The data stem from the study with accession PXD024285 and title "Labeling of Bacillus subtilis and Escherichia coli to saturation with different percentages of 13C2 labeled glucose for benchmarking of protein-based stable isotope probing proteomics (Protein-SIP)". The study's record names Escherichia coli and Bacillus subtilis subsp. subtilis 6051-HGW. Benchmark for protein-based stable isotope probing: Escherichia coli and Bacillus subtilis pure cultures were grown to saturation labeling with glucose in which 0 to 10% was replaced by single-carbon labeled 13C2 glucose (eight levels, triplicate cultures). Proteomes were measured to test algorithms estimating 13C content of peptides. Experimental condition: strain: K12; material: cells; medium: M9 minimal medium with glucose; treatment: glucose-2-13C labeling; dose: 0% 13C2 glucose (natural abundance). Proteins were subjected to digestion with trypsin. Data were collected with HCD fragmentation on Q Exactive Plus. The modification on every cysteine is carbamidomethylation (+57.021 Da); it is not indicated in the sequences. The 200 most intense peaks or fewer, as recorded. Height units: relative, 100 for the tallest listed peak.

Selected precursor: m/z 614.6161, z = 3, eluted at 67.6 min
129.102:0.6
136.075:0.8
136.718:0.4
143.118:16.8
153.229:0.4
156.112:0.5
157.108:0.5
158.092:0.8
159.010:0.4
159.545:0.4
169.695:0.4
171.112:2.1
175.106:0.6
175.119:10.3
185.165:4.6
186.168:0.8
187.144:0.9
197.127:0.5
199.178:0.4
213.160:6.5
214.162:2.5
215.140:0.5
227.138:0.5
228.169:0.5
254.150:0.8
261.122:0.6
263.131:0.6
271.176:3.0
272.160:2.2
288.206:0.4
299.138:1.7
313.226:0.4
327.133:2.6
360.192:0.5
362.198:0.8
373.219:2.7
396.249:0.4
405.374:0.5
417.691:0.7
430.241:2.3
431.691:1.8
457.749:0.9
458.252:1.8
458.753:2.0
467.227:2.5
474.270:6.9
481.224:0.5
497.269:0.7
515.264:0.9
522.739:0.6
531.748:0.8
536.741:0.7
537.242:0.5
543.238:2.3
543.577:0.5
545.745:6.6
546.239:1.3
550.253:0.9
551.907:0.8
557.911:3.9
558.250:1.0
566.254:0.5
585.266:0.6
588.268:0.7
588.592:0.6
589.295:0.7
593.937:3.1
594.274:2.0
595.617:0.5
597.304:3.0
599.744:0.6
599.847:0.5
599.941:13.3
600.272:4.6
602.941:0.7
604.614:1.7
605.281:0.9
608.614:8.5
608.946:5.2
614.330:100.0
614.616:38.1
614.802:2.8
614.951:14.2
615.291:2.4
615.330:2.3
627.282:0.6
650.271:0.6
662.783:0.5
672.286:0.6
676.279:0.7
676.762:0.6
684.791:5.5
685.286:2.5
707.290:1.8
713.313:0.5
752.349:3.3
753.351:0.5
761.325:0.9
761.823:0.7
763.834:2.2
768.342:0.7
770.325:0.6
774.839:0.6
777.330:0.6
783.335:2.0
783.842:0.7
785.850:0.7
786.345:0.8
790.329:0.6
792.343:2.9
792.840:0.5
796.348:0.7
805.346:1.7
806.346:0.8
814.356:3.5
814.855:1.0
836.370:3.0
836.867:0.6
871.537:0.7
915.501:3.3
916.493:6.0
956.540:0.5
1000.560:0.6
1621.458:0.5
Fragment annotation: nothing assigned
Rank 1: unknown
Neutral mass: 1840.826 Da